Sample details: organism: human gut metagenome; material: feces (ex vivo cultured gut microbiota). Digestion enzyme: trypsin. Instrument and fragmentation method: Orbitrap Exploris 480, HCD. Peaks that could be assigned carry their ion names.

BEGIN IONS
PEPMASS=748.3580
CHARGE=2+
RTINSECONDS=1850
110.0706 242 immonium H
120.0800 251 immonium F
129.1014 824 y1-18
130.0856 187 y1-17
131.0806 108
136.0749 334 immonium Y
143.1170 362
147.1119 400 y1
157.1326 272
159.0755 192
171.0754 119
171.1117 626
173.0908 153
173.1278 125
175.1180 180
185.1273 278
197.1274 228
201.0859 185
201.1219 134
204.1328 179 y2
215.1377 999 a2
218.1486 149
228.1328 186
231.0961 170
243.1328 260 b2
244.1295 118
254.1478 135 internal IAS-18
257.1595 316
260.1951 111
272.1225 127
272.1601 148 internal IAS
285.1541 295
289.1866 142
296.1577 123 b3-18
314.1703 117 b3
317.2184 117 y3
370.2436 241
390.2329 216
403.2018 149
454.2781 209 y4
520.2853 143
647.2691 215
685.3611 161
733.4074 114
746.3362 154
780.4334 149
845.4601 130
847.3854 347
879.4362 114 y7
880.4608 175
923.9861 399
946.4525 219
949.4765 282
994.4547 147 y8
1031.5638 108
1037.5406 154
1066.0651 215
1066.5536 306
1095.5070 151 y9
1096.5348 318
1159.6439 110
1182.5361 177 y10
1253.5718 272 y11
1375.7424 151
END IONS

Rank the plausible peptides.
EIASTDDFYHLGK (0.99)